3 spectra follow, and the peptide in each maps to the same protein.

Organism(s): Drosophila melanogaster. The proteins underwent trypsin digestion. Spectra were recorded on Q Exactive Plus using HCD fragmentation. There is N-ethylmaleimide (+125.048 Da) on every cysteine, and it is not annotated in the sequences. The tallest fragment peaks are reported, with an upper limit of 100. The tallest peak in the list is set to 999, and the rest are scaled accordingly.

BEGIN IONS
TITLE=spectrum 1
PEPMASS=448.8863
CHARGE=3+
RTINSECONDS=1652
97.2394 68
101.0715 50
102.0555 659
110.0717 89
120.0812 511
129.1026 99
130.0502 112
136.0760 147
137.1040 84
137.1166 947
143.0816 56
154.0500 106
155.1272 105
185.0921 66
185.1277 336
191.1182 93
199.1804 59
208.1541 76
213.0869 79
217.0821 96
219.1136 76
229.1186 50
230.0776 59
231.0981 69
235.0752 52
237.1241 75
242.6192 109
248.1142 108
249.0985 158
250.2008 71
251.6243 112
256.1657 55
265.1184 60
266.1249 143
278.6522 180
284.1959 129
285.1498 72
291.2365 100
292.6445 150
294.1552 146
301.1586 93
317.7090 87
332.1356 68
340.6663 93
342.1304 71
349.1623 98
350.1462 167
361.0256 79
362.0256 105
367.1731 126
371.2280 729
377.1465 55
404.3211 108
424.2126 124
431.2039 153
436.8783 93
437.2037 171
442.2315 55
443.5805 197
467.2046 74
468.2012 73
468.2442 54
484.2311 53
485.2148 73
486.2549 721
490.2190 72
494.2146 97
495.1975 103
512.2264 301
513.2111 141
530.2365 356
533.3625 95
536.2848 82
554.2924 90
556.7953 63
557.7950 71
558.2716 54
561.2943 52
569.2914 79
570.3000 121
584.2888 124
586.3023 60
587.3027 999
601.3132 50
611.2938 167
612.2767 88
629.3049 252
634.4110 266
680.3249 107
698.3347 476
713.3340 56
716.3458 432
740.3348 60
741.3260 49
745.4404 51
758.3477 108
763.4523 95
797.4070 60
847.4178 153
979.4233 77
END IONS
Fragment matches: y1 +R[Label:13C(6)15N(4)] = 185.1277 | y2 +V = 284.1959 | y3 +S = 371.2280 | y4 +D = 486.2549 | y5 +T = 587.3027 | y5²⁺ = 294.1552 | y6 +E = 716.3458 | b2 +QH = 266.1249 | b3 +T = 367.1731 | b4 +Y = 530.2365 | b5 +V = 629.3049 | b6 +E = 758.3477 | y4-H2O = 468.2442 | y5-H2O = 569.2914 | y5-H2O²⁺ = 285.1498 | y6-H2O = 698.3347 | y7-H2O = 797.4070 | b2-H2O = 248.1142 | b2-NH3 = 249.0985 | b3-H2O = 349.1623 | b3-NH3 = 350.1462 | b4-H2O = 512.2264 | b4-NH3 = 513.2111 | b5-H2O = 611.2938 | b5-NH3 = 612.2767 | b6-H2O = 740.3348 | b6-NH3 = 741.3260 | a1 = 101.0715 | a5 = 601.3132 | internal ET-H2O = 213.0869 | internal TD = 217.0821 | internal VE = 229.1186 | internal ET = 231.0981 | internal TY-CO = 237.1241 | internal TY = 265.1184 | imm. E = 102.0555 | imm. H = 110.0717 | imm. Y = 136.0760
Peptide call: QHTYVETDSVR[Label:13C(6)15N(4)]
Reliability: confident
Other contenders: -

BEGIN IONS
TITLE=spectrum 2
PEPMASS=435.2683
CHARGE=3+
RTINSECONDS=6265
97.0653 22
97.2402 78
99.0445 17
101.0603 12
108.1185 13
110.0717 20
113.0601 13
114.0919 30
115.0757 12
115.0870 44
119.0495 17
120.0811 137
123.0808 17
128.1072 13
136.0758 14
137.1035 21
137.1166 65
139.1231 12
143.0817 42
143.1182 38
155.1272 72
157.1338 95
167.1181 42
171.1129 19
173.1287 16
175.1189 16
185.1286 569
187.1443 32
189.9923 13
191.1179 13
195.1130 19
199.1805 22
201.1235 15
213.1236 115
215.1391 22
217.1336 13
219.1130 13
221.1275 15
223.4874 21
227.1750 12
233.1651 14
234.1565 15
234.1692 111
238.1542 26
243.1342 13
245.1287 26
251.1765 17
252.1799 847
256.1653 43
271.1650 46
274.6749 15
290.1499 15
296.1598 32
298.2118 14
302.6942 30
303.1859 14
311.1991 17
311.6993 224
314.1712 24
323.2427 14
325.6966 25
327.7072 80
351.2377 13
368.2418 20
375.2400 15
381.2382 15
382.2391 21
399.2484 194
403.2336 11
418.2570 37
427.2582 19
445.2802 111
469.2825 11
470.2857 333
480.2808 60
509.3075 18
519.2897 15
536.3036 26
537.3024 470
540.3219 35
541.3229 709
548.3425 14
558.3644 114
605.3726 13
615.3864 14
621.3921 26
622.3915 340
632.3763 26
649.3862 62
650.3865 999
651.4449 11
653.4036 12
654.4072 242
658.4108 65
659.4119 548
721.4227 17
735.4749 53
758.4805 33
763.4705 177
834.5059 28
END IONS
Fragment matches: y1 +K[Label:13C(6)15N(2)] = 155.1272 | y2 +P = 252.1799 | y3 +F = 399.2484 | y4 +A = 470.2857 | y5 +A = 541.3229 | y5²⁺ = 271.1650 | y6 +L = 654.4072 | y6²⁺ = 327.7072 | b2 +AR[Label:13C(6)15N(4)] = 238.1542 | b3 +I = 351.2377 | b4 +E = 480.2808 | b5 +G = 537.3024 | b6 +L = 650.3865 | b6²⁺ = 325.6966 | b7 +L = 763.4705 | b7²⁺ = 382.2391 | b8 +A = 834.5059 | y1-H2O = 137.1166 | y2-H2O = 234.1692 | y3-H2O = 381.2382 | b2-NH3 = 221.1275 | b3-H2O²⁺ = 167.1181 | b5-H2O = 519.2897 | b6-H2O = 632.3763 | a3 = 323.2427 | a5 = 509.3075 | a6 = 622.3915 | a7 = 735.4749 | internal AA-CO = 115.0870 | internal AA = 143.0817 | internal GL-CO = 143.1182 | internal LA-CO = 157.1338 | internal GL = 171.1129 | internal LA = 185.1286 | internal AF-CO = 191.1179 | internal LL-CO = 199.1805 | internal IE-CO = 215.1391 | internal FP-CO = 217.1336 | internal AF = 219.1130 | internal LL = 227.1750 | internal IE = 243.1342 | internal FP = 245.1287 | internal LAA = 256.1653 | internal AAF = 290.1499 | internal LLA = 298.2118 | internal LAAF = 403.2336 | imm. F = 120.0811
Peptide call: AR[Label:13C(6)15N(4)]IEGLLAAFPK[Label:13C(6)15N(2)]
Reliability: confident
Other contenders: -

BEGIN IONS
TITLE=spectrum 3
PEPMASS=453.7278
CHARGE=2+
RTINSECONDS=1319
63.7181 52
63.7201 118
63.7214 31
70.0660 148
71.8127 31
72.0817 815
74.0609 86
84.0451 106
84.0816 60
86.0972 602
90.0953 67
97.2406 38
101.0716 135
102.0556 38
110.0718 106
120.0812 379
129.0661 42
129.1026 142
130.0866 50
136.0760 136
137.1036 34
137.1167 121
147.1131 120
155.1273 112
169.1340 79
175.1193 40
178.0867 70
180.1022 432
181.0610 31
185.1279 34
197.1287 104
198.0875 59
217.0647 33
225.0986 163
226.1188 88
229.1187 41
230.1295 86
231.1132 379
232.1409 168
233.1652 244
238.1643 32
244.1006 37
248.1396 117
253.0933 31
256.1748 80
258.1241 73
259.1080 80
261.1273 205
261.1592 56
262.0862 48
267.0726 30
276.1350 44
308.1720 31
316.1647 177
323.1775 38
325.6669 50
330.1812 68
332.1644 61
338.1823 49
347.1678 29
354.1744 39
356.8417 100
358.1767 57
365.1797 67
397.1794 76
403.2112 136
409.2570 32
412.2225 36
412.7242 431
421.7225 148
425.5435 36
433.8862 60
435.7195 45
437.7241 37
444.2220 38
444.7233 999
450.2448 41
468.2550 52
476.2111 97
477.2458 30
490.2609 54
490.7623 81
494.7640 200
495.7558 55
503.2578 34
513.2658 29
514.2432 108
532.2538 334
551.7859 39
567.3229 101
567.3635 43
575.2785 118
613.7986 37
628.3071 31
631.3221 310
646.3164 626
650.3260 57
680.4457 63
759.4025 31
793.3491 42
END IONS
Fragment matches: y1 +K[Label:13C(6)15N(2)] = 155.1273 | y2 +T = 256.1748 | y3 +M[Oxidation] = 403.2112 | y4 +E = 532.2538 | y5 +V = 631.3221 | y5²⁺ = 316.1647 | b2 +QF = 276.1350 | y1-H2O = 137.1167 | y2-H2O = 238.1643 | y4-CH4SO = 468.2550 | y4-H2O = 514.2432 | y5-CH4SO = 567.3229 | b2-H2O = 258.1241 | b2-NH3 = 259.1080 | b3-NH3 = 358.1767 | a1 = 101.0716 | a2 = 248.1396 | p-H2O²⁺ = 444.7233 | imm. V = 72.0817 | imm. T = 74.0609 | imm. E-H2O = 84.0451 | imm. E = 102.0556 | imm. F = 120.0812
Peptide call: QFVEM[Oxidation]TK[Label:13C(6)15N(2)]
Reliability: confident
Other contenders: -

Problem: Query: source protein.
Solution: Coatomer subunit delta (deltaCOP, Q9W555).

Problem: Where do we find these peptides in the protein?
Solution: QFVEMTK (20-26), ARIEGLLAAFPK (27-38), QHTYVETDSVR (45-55).

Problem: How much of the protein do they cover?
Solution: They cover 30 of 532 residues (6%).